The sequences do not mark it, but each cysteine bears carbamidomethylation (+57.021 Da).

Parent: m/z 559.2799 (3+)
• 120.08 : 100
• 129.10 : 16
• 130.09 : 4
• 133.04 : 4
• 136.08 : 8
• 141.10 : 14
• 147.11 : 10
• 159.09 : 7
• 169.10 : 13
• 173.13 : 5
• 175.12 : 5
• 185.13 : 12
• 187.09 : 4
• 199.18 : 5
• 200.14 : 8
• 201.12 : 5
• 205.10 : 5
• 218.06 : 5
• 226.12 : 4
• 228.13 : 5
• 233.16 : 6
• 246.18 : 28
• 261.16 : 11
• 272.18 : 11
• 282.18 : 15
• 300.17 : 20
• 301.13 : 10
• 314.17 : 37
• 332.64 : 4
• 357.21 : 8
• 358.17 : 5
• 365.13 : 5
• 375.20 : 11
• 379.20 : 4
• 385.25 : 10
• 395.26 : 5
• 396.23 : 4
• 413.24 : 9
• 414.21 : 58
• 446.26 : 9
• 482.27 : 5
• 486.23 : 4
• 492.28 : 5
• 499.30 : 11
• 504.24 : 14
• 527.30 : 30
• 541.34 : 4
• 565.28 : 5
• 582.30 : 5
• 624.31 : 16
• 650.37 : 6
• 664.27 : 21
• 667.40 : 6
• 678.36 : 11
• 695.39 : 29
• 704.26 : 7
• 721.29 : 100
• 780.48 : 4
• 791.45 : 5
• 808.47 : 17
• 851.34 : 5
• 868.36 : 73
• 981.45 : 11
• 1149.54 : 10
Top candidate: LWNLPALFGCENNK
Confidence: 0.99
Modifications: only the fixed ones | Mass error: -0.6 ppm | Bond coverage: 11 of 13 | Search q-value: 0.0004 | Source protein: Pyruvate dehydrogenase E1 component subunit alpha, mitochondrial (SMACR_05316, A0A8S8ZWJ1) | Taxon: Sordaria macrospora | Stretches of unproven order: L1-W2, P5-A6
Fragment ions: 120.08 (immonium F); 129.10 (y1-H2O); 130.09 (y1-NH3); 133.04 (immonium C(cam)); 141.10 (internal-PA-CO); 147.11 (y1); 159.09 (immonium W); 169.10 (internal-PA); 185.13 (internal-AL); 200.14 (internal-NL-CO); 205.10 (internal-FG); 218.06 (internal-GC); 228.13 (internal-NL); 261.16 (y2); 272.18 (a2); 282.18 (internal-LPA); 300.17 (b2); 301.13 (internal-WN); 332.64 (y5^2); 358.17 (y3-NH3); 365.13 (internal-FGC); 375.20 (y3); 395.26 (internal-LPAL); 396.23 (internal-NLPA); 414.21 (b3); 486.23 (y4-H2O); 499.30 (a4); 504.24 (y4); 527.30 (b4); 664.27 (y5); 667.40 (a6); 678.36 (b6-NH3); 695.39 (b6); 704.26 (y6-NH3); 721.29 (y6); 780.48 (a7); 791.45 (b7-NH3); 808.47 (b7); 851.34 (y7-NH3); 868.36 (y7); 981.45 (y8); 1149.54 (y10)

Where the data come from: Sample from Sordaria macrospora. Sample conditions: material: mycelium; medium: biomalt maize medium (BMM), liquid; time: 3 days growth; extract: anti-TagRFP-T pulldown, in-gel tryptic digest. Digestion protease: trypsin. Mass spectrometer used: Q Exactive HF. Note that fragments of known charge are reported as if singly charged.